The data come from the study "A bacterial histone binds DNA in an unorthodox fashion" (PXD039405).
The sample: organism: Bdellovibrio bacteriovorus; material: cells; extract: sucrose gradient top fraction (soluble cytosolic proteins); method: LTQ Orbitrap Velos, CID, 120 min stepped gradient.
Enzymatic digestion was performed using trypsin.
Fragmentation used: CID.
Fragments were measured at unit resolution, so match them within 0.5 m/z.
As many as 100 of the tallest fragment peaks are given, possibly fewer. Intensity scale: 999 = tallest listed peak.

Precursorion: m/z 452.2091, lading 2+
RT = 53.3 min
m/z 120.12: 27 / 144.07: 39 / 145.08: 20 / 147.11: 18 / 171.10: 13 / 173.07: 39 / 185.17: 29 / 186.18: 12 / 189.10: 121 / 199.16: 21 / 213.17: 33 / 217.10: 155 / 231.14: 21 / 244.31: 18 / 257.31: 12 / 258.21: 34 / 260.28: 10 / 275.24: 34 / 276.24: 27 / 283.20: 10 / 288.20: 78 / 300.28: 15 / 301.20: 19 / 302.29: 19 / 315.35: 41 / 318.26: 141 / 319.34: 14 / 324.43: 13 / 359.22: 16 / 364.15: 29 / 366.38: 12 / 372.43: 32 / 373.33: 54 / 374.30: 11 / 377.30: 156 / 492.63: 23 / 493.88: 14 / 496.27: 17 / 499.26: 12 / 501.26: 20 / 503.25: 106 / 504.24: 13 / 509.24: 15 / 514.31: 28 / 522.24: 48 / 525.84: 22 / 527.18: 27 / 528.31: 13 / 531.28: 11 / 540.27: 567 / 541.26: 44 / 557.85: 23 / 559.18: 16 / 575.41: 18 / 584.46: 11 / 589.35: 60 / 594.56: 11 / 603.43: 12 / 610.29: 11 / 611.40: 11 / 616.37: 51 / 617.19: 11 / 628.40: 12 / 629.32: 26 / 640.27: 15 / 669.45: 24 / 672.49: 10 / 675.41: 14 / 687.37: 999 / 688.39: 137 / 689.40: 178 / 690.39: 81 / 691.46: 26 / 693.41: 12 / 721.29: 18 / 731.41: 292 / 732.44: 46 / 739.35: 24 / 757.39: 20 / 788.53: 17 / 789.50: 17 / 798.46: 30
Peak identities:
377.30	y3
540.27	y4
687.37	y5
217.10	b2
364.15	b3
527.18	b4
757.39	b6
258.21	y2-H2O
522.24	y4-H2O
669.45	y5-H2O
199.16	b2-H2O
739.35	b6-H2O
189.10	a2
120.12	imm F
528.31	b4 M+1
541.26	y4 M+1
688.39	y5 M+1
Proposed peptides: {"DTFYTEK": 0.99}
Calculated monoisotopic mass: 902.4022 Da
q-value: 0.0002
Protein's organism: Bdellovibrio bacteriovorus
Order taken from the database: D1-T2, T5-E6